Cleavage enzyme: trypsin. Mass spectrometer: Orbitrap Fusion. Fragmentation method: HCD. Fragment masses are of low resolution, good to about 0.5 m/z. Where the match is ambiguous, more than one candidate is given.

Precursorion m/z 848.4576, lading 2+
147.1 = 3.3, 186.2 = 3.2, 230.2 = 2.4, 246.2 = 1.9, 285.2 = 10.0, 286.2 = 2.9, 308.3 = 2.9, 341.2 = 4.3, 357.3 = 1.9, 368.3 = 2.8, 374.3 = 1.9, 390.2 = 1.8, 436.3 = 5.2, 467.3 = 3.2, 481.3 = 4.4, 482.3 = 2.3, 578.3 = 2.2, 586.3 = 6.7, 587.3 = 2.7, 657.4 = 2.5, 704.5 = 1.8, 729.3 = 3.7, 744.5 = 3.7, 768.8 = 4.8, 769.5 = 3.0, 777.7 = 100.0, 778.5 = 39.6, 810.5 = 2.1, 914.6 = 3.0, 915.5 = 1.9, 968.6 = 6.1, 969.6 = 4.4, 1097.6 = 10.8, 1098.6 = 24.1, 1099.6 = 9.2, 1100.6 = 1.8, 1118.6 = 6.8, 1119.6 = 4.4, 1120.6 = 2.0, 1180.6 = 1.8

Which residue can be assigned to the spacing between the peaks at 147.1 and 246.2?
Gap of 99.1 observed, consistent with residue mass 99.1 for valine (V).

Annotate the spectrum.
y1 +K 147.1
y2 +V 246.2
y3 +Q 374.3
y5 +PD 586.3
y6 +A 657.4
y7 +S 744.5
y9 +GI 914.6
y11 +GF 1118.6
y15^2 777.7
b6 578.3
y5 iso1 587.3
y9 iso1 915.5
y11 iso1 1119.6

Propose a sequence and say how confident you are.
AAPPLQGFGISAPDQVK
Assignment confidence: very high